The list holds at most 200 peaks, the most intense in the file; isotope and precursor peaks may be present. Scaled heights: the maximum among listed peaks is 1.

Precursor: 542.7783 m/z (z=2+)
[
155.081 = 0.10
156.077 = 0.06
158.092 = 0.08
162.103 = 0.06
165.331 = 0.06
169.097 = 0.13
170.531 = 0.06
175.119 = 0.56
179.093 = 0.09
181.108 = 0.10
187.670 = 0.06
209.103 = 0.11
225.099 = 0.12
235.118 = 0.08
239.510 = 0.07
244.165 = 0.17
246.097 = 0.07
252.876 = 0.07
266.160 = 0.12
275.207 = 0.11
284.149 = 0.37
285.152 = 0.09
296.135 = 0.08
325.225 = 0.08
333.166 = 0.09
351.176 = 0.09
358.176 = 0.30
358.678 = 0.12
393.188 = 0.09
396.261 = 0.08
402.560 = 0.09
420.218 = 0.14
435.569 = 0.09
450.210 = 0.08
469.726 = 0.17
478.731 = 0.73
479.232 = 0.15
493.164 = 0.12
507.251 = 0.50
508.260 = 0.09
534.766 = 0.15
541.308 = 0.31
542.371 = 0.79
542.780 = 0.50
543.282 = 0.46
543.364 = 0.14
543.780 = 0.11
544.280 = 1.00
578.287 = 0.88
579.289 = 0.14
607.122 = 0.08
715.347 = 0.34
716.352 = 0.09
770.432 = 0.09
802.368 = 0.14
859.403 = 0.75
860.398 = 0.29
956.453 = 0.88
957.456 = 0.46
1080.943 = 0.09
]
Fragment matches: int(PG) 155.081 | y1-NH3 158.092 | y1 175.119 | int(HA-CO) 181.108 | int(HA) 209.103 | int(SH) 225.099 | int(SHA) 296.135 | y7++ 358.176 | y7++ isotope 358.678 | y4 420.218 | int(PGSHA) 450.210 | y10-H2O++ 469.726 | y10++ 478.731 | y10++ isotope 479.232 | y5 507.251 | p++ 542.780 | p++ isotope 543.282 | p++ 2nd isotope 543.780 | y6 578.287 | y6 isotope 579.289 | y7 715.347 | y7 isotope 716.352 | y9 859.403 | y10 956.453 | y10 isotope 957.456
Hits:
  KPGSHASSSAR (prob. 0.99)
PTMs: none
Mass error: -0.1 ppm
Bonds covered: 7 of 10
From protein: Splicing factor, arginine/serine-rich 19 (SCAF1, Q9H7N4)
Protein positions: 561-571
Protein's organism: Homo sapiens

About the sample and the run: Sample organism: Homo sapiens. Sample details: strain: HEK-293; material: cells; method: Q Exactive shotgun LC-MS/MS. The proteins had been digested by trypsin. Fragmentation was carried out by HCD.